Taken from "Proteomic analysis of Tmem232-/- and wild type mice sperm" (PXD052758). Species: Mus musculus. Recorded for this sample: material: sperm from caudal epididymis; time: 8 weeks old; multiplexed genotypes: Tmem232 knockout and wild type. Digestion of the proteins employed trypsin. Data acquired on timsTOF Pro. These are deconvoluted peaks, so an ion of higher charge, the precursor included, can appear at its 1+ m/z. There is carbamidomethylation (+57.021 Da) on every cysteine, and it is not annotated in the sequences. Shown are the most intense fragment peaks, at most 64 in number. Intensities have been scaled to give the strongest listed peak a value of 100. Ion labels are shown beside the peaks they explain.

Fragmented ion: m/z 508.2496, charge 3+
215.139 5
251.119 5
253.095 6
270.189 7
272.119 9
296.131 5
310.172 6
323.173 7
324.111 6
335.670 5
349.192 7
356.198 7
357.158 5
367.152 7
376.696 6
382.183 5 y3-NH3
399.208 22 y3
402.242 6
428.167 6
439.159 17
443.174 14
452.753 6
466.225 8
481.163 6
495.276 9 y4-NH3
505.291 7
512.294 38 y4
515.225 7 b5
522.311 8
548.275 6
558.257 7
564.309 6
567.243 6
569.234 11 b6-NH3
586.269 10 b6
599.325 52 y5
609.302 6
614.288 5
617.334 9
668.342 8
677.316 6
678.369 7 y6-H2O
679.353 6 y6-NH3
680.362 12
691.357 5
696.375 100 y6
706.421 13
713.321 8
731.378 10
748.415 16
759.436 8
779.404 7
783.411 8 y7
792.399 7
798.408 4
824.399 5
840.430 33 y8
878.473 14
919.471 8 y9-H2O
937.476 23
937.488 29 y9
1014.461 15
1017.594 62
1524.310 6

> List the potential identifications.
{"NPTMAAPGSPSLSHR": "99%"}

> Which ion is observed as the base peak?
The signal at m/z 696.375 corresponds to y6, namely the last 6 residues (PSLSHR), charge 1+.

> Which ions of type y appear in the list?
y3, y4, y5, y6, y7, y8 and y9.

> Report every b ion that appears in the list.
b5 and b6.

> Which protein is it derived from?
Tensin-1 (Tns1, E9Q0S6), residues 1355 to 1369.